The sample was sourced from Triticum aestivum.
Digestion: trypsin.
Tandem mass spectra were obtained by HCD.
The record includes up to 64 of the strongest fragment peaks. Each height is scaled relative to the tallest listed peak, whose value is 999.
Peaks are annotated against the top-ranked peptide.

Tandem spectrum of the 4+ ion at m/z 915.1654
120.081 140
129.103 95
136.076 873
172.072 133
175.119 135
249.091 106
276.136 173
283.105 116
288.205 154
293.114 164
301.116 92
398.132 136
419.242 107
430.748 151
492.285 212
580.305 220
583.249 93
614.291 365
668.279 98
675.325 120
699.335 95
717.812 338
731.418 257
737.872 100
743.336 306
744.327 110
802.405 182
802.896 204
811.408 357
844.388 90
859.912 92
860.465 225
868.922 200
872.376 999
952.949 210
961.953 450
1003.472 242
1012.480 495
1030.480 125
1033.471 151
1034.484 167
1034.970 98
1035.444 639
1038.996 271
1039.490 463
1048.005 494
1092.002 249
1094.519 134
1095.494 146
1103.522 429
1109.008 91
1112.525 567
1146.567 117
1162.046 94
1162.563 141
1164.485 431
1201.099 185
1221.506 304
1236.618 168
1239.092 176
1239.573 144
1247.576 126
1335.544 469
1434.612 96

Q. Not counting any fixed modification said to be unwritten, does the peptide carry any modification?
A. No modification to report.

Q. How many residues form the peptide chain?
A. The peptide is 31 residues long.

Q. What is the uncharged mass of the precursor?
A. It is 3656.632 Da, since (m/z − 1.00728) × 4 gives that value.

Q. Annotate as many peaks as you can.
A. F immonium at 120.081 | Y immonium at 136.076 | int(GN) at 172.072 | y(1) at 175.119 | int(EGN-H2O) at 283.105 | int(EY) at 293.114 | int(EGN) at 301.116 | y(3) at 419.242 | y(6) 2+ at 430.748 | y(9) 2+ at 580.305 | b(5) at 614.291 | b(11) 2+ at 668.279 | y(17) 3+ at 675.325 | b(12) 2+ at 717.812 | y(12) 2+ at 737.872 | b(6) at 743.336 | y(13)-H2O 2+ at 802.405 | y(13)-NH3 2+ at 802.896 | y(13) 2+ at 811.408 | y(14)-H2O 2+ at 859.912 | y(14) 2+ at 868.922 | b(7) at 872.376 | y(16)-H2O 2+ at 952.949 | y(16) 2+ at 961.953 | y(17)-H2O 2+ at 1003.472 | y(17) 2+ at 1012.480 | b(8) at 1035.444 | y(18)-H2O 2+ at 1038.996 | y(18)-NH3 2+ at 1039.490 | y(18) 2+ at 1048.005 | y(19)-H2O 2+ at 1103.522 | y(19) 2+ at 1112.525 | y(20) 2+ at 1162.046 | b(9) at 1164.485 | b(10) at 1221.506 | y(22)-NH3 2+ at 1239.092 | y(22) 2+ at 1247.576 | b(11) at 1335.544 | b(12) at 1434.612

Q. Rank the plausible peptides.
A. NRDLDEEYEGNVEATGEDFSVEPSDERRPFR [secure, 99%]

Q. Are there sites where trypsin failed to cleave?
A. 2 left uncut: after R2 and R27.

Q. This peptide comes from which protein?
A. Large ribosomal subunit protein uL18 C-terminal eukaryotes domain-containing protein (CFC21_079337, A0A9R1HZM9), residues 117 to 147 (not unique: other genes encoding it, 2).

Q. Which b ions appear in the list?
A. b5, b6, b7, b8, b9, b10, b11 and b12.

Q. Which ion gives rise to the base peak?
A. The peak at m/z 872.376 is b(7): the first 7 residues (NRDLDEE), charge 1+.